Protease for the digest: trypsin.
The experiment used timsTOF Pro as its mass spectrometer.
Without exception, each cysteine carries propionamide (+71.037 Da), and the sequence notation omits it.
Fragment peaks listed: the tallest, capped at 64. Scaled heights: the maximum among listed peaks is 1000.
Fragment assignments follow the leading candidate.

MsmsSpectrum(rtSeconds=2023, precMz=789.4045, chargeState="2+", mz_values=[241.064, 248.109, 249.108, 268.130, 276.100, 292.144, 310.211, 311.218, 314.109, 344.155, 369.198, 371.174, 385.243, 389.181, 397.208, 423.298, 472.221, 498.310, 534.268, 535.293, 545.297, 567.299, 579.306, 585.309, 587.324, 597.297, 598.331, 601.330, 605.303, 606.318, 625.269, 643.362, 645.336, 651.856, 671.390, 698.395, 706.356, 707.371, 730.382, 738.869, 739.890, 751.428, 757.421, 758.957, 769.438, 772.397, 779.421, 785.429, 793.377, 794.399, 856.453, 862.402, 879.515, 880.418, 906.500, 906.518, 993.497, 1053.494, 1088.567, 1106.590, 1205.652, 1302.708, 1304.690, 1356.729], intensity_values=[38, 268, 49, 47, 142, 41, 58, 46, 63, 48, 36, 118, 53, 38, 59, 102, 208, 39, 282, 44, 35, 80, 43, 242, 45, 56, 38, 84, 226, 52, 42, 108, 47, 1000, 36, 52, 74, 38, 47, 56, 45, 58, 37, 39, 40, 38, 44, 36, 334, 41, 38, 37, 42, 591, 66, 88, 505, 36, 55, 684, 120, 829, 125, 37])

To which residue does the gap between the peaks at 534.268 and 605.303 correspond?
The spacing of 71.035 matches alanine (A), whose residue mass is 71.037.

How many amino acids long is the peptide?
It has 14 residues.

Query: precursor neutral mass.
Taking the proton mass 1.00728 off the m/z and then multiplying by 2 gives 1576.794 Da.

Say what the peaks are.
397.208 [y3 +YSK] | 534.268 [y4 +H] | 605.303 [y5 +A] | 706.356 [y6 +T] | 793.377 [y7 +S] | 880.418 [y8 +S] | 993.497 [y9 +I] | 1106.590 [y10 +I] | 1205.652 [y11 +V] | 1302.708 [y12 +P] | 651.856 [y12²⁺] | 738.869 [y13²⁺ +C] | 276.100 [b2 +TC] | 472.221 [b4 +PV] | 585.309 [b5 +I] | 698.395 [b6 +I] | 785.429 [b7 +S] | 862.402 [y8-H2O] | 1088.567 [y10-H2O] | 567.299 [b5-H2O] | 248.109 [a2] | 310.211 [int PVI] | 371.174 [int CPV] | 423.298 [int PVII]

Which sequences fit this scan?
{"TCPVIISSTAHYSK": 0.99}

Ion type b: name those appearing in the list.
b2, b4, b5, b6 and b7.

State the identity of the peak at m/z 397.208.
At m/z 397.208 the ion is y3, which denotes the last 3 residues (YSK), charge 1+.

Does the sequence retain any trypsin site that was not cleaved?
None were missed.